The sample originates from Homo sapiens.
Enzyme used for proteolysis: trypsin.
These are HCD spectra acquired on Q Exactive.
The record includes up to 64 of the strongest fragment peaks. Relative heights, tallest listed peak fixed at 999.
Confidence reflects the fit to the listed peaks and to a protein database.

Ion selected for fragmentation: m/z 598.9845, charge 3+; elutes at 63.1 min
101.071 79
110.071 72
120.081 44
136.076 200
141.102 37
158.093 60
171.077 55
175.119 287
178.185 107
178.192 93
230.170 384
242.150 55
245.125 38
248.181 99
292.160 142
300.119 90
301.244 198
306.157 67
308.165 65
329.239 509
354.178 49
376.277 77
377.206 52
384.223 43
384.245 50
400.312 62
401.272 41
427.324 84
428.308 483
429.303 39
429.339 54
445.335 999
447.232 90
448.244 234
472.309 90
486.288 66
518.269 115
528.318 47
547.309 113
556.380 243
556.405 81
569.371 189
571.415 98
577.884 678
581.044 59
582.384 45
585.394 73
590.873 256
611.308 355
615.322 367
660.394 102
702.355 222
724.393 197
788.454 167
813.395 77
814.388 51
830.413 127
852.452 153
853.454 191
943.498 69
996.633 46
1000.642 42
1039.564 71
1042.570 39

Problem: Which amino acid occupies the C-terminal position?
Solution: R = arginine.

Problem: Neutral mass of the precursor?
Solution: 1793.932 Da, i.e. (m/z − 1.00728) × 3.

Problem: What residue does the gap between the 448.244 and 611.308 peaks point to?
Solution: That is a gap of 163.064, so it matches tyrosine (Y) (residue mass 163.063).

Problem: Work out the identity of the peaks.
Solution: immonium Q = 101.071 | immonium Y = 136.076 | y(1)-NH3 = 158.093 | y(1) = 175.119 | intact tag = 230.170 | y(2)-NH3 = 245.125 | y(6) 2+ = 308.165 | internal PAGQ = 354.178 | b(1) = 377.206 | b(2)-CH4SO = 384.245 | y(4) = 447.232 | b(2) = 448.244 | y(5) = 518.269 | b(3)-CH4SO = 547.309 | b(3) = 611.308 | y(6) = 615.322 | b(4)-CH4SO = 660.394 | y(7) = 702.355 | b(4) = 724.393 | b(5)-CH4SO = 788.454 | y(8) = 830.413 | b(5) = 852.452 | y(9) = 943.498

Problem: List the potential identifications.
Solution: [TMT6plex]-M[Oxidation]AYLQIQSPAGQSR, high

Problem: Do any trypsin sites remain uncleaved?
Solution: No site was missed.

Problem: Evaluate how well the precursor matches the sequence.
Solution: m/z calculated: 598.9838. Resulting error: +1.1 ppm.

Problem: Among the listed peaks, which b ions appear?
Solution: b1, b2, b3, b4 and b5.

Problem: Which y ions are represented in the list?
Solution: y1, y4, y5, y6, y7, y8 and y9.